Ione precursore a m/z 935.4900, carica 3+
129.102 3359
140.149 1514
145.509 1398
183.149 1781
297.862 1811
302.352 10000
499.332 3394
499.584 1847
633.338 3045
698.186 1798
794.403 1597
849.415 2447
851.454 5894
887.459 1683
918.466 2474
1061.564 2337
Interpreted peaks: 499.33 -> y4; 633.34 -> b6; 849.42 -> b8; 1061.56 -> b10
Hits:
#1 (-17.03)-QILSHATDLVKPLAEESM(+15.99)EVDKVPR, 60%

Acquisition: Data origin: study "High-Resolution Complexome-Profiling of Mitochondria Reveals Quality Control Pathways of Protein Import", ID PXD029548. The sample was obtained from Saccharomyces cerevisiae. Conditions of this sample: material: isolated mitochondria; extract: digitonin-solubilised protein complexes, blue native gel slice; fraction: gel slice 113. Protease: trypsin. Recorded on Orbitrap Exploris 480.